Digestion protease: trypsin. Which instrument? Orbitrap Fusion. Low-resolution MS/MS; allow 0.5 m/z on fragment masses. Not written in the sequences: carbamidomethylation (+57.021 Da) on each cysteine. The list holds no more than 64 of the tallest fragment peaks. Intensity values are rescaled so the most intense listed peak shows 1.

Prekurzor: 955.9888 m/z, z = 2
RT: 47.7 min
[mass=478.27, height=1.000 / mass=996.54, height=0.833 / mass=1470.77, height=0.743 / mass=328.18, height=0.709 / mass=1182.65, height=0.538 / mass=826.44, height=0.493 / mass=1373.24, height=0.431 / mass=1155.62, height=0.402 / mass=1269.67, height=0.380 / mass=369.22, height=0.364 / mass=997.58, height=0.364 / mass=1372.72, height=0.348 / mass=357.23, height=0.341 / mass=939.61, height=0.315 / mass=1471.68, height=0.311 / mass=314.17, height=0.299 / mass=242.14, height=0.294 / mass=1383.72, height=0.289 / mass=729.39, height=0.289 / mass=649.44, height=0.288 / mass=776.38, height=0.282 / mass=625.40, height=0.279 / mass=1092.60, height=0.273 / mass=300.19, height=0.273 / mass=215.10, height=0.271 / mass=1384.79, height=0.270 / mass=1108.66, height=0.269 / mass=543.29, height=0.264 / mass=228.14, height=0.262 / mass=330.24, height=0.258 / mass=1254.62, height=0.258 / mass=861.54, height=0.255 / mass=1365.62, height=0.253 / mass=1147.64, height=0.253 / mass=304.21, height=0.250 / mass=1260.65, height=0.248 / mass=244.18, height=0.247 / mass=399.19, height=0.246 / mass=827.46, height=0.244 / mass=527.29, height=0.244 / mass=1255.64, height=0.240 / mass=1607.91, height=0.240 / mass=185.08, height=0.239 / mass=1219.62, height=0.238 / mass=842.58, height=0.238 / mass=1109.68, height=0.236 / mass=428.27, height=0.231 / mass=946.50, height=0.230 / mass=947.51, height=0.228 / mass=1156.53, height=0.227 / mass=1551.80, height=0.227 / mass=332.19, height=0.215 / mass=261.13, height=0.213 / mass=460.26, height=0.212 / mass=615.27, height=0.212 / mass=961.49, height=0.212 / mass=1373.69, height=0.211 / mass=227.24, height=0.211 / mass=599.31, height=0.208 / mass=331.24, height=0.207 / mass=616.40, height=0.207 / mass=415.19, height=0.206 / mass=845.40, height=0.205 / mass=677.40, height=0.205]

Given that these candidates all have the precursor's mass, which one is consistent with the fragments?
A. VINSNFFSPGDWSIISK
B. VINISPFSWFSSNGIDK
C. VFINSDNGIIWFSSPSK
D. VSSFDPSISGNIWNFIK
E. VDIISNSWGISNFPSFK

E
Ion matches (b and y): 2 for A, 4 for B, 3 for C, 0 for D and 12 for E.

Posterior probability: 99%
Matched peaks:
  215.10 b2
  300.19 a3
  328.18 b3
  460.26 y4-H2O
  478.27 y4
  625.40 y5 or b6-NH3
  729.39 b7
  826.44 y7
  827.46 y7 isotope
  939.61 y8
  996.54 y9
  997.58 y9 isotope
  1155.62 b11-NH3
  1156.53 b11-NH3 isotope
  1182.65 y10
  1269.67 y11
  1383.72 y12
  1384.79 y12 isotope
  1470.77 y13
  1471.68 y13 isotope